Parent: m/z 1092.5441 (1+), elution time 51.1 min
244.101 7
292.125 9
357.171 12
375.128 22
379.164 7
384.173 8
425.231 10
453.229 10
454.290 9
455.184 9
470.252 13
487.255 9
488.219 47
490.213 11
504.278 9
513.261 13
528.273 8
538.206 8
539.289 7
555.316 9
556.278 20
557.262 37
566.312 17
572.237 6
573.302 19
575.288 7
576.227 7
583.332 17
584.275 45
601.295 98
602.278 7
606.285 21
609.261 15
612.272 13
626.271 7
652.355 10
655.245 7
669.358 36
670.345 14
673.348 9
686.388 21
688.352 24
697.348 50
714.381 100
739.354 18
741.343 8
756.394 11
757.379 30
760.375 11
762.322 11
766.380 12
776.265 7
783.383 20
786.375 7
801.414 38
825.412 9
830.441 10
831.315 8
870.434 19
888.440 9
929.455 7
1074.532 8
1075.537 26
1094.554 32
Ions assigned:
292.125  y2 +SW
379.164  y3 +S
606.285  y5 +NI
487.255  b4
601.295  b5 +N
714.381  b6 +I
801.414  b7 +S
888.440  b8 +S
584.275  b5-NH3
697.348  b6-NH3
870.434  b8-H2O
573.302  a5
686.388  a6
1074.532  p-H2O
357.171  int. ENI
375.128  int. MEN
488.219  int. LMEN
Matches:
- LLMENISSW, probability 90%
Molecular formula: C49H77N11O15S
Theoretical neutral mass: 1091.5321 Da
Error: +4.3 ppm
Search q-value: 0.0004
Protein: SH3 domain-binding protein 4 (SH3BP4, Q9P0V3)
Observed mass: 1091.537 Da

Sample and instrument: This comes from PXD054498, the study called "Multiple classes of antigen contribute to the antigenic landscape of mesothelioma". This sample is of Homo sapiens origin. Recorded for this sample: material: pleural effusion cells; clinical group: epithelioid malignant pleural mesothelioma; extract: HLA class I peptides (W6/32 immunoprecipitation). The peptides were not produced by a protease digestion step. The instrument was Bruker Daltonics timsTOF series.